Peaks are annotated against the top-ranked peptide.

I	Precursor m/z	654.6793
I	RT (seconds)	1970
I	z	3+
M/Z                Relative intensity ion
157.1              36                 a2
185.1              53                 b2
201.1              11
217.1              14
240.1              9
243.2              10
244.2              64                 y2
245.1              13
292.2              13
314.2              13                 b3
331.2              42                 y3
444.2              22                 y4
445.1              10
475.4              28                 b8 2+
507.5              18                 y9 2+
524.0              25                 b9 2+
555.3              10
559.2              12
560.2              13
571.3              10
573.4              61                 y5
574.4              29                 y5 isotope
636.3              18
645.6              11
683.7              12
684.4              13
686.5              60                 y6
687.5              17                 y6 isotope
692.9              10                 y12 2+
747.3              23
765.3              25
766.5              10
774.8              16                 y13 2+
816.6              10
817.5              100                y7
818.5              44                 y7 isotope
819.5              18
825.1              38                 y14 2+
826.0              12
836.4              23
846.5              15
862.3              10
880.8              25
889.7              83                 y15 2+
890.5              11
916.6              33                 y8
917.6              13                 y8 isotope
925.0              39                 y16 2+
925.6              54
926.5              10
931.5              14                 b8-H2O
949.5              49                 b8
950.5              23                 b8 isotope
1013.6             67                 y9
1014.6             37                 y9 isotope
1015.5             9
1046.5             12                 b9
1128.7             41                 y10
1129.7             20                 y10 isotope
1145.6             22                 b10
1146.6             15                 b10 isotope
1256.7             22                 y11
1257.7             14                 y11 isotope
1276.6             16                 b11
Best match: IAETYQKDPVMIEISPK
Chance of being right: 99%
Modifications: none
Molecular formula: C88H144N20O28S
Calculated mass: 1961.0180 Da
Precursor mass error: -1.0 ppm
Intensity explained: 73%
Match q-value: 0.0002
Order not fixed by the main ion series: P16-K17

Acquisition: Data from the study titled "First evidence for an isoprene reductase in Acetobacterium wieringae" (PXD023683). Conditions of this sample: organism: enrichment culture (Acetobacterium wieringae and Comamonas sp.); material: cells; medium: H2/bicarbonate minimal medium; treatment: no isoprene; time: 10 days. The digestion used trypsin. For these measurements the instrument was Orbitrap Fusion Lumos and fragmentation was done by HCD. Expect fragment mass errors of up to 0.5 m/z.